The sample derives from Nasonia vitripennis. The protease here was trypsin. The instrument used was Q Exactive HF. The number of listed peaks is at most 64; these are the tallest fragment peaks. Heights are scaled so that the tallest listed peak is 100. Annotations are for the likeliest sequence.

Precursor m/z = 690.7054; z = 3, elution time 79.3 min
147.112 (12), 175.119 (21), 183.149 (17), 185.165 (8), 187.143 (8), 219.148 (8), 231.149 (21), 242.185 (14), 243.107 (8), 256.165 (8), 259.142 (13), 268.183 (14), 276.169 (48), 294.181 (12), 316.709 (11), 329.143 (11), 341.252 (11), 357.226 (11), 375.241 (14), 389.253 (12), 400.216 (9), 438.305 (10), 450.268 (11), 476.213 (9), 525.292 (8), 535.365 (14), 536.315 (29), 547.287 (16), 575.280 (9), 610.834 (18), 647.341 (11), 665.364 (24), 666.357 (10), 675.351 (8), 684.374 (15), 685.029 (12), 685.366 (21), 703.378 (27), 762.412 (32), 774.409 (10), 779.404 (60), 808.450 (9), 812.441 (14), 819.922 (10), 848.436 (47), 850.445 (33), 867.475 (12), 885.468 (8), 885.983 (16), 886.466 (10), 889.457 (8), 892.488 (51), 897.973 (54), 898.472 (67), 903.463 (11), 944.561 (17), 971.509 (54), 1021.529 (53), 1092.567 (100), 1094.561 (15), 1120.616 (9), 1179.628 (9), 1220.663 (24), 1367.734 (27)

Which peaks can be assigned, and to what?
175.119: y1; 259.142: b2-17; 276.169: b2; 329.143: internal-VGDG; 357.226: b3-18; 375.241: b3; 389.253: y3; 525.292: b10(2+); 536.315: y4; 547.287: b5; 610.834: y10(2+); 665.364: y5; 684.374: y11(2+); 685.029: precursor-17(3+); 685.366: b7-18; 703.378: b7; 762.412: y13(2+); 779.404: y6; 819.922: y14(2+); 848.436: y15(2+); 850.445: b8; 889.457: b16-17(2+); 892.488: y7; 897.973: b16(2+); 898.472: b16(2+) iso1; 971.509: y17(2+); 1021.529: y8; 1092.567: y9; 1220.663: y10; 1367.734: y11

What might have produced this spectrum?
  KFVGDGVFKAELNEFLTR | high

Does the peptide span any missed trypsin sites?
Yes: after K1 and K9 (2 in all).

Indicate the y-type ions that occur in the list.
y1, y3, y4, y5, y6, y7, y8, y9, y10, y11, y13, y14, y15 and y17.

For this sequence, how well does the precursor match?
m/z (calc) = 690.7055; error = -0.1 ppm.

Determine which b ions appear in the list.
b2, b3, b5, b7, b8, b10 and b16.